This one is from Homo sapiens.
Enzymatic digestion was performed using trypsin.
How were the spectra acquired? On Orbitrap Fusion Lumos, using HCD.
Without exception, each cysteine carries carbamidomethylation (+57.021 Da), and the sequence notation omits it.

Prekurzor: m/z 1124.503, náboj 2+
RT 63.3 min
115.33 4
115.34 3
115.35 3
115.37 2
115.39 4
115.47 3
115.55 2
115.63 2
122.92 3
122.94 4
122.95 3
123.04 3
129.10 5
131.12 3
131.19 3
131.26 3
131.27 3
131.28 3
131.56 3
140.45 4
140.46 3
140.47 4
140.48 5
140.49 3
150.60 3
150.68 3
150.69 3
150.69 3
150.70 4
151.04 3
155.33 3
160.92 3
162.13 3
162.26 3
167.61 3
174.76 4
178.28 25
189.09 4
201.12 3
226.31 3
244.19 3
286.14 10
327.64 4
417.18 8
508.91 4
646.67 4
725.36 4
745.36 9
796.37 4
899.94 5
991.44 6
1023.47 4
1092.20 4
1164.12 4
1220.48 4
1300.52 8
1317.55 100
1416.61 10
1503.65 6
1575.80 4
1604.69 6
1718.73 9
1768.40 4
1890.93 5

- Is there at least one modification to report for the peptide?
  No modifications to list.

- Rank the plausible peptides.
  DIGMLNTSVPNDMDEQQNAR
Confidence: 99%
Lower-ranked matches: none

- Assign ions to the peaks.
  {"a2": 201.12, "b3": 286.14, "b4": 417.18, "b7": 745.36, "y8": 991.44, "y11-NH3": 1300.52, "y11": 1317.55, "y12": 1416.61, "b14": 1503.65, "y14": 1604.69, "y15": 1718.73}

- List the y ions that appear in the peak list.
  y8, y11, y12, y14 and y15.

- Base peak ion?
  Ion y11 is the peak at m/z 1317.55: the last 11 residues (PNDMDEQQNAR), charge 1+.